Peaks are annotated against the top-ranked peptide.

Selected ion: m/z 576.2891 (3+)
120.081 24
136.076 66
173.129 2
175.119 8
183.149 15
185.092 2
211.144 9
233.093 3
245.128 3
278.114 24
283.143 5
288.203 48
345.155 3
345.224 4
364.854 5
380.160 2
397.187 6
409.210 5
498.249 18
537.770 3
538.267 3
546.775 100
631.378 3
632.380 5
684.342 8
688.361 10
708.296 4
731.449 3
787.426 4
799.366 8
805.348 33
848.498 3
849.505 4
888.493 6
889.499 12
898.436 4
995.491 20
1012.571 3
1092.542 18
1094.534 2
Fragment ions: 546.775: y10++ | 136.076: imm(Y) | 288.203: y2 | 120.081: imm(F) | 278.114: b3 | 995.491: y9 | 498.249: y9++ | 1092.542: y10 | 183.149: int PL-CO | 211.144: int PL | 684.342: y6 | 799.366: y7 | 175.119: y1 | 409.210: int PPVD | 898.436: y8 | 538.267: y10-NH3++ | 537.770: y10-H2O++ | 245.128: int FP
Call: GGYFPLPPVDSGHDIR 99%
PTMs: none
Monoisotopic mass: 1725.8475 Da
Precursor mass error: -1.2 ppm
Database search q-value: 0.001
Observed mass: 1725.845 Da

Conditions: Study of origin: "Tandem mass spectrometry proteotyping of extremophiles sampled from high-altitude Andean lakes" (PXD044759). Environmental isolates cultivated from high-altitude Andean lakes were identified by tandem mass spectrometry proteotyping and compared with 16S rRNA gene sequencing. This dataset holds the shotgun proteome of isolate SS13, a potential new genus related to Chromatiaceae/Alteromonadaceae, searched against a Rheinheimera pan-proteome and its own genome-derived database. Cells grown in liquid culture; proteins loaded on SP3 beads, reduced, alkylated and trypsin-digested; peptides analysed by shotgun LC-MS/MS on a Q Exactive HF. Conditions of this sample: organism: unclassified Chromatiaceae bacterium; strain: isolate SS13; material: cells. Enzyme used for proteolysis: trypsin. Instrument used: Q Exactive HF.